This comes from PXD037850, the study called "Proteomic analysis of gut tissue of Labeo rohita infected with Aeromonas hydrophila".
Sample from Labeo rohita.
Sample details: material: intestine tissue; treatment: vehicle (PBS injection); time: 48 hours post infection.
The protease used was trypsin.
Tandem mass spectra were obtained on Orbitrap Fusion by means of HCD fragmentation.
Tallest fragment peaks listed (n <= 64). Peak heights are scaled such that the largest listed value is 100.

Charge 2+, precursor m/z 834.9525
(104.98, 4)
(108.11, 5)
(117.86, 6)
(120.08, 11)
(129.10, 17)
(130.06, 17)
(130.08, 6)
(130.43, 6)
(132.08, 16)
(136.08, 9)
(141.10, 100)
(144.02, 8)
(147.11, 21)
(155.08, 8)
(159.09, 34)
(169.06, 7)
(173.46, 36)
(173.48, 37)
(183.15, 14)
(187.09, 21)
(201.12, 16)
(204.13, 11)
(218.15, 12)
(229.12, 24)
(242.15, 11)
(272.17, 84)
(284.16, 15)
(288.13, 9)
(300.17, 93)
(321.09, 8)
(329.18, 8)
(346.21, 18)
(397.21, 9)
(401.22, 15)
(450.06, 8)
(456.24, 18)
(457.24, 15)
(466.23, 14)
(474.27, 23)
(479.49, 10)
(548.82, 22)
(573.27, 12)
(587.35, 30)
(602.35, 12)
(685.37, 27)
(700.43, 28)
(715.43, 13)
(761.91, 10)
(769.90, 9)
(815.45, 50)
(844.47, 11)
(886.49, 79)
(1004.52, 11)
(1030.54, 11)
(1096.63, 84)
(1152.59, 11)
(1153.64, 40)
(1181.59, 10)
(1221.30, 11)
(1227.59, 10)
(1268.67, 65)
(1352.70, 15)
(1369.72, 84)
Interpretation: LWTN[Deamidated]GPIADILQQAK [99%]
Mods: deamidation on N4; Formula: C76H121N19O23; Precursor mass error: +1.3 ppm; Matched intensity: 66%; Protein match: pancreatic elastase II (ROHU_014834, A0A498NSI9); Taxon: Labeo rohita; Precursor neutral mass: 1667.890 Da; Residues whose order the peaks leave open: L1-W2, P6-I7
Assignments: 300.17 = b2+; 1096.63 = y10+; 272.17 = a2+; 1369.72 = y13+; 886.49 = y8+; 1268.67 = y12+; 815.45 = y7+; 1153.64 = y11+; 159.09 = W immonium; 587.35 = y5+; 700.43 = y6+; 685.37 = y13++; 229.12 = internal-DI; 474.27 = y4+; 548.82 = y10++; 147.11 = y1+; 346.21 = y3+; 129.10 = y1-H2O+; 201.12 = y2-NH3+; 401.22 = b3+; 1352.70 = y13-NH3+; 457.24 = y4-NH3+; 573.27 = b5+; 218.15 = y2+; 242.15 = internal-LQ; 397.21 = internal-PIAD; 288.13 = internal-WT; 329.18 = y3-NH3+; 155.08 = internal-GP; 130.08 = y1-NH3+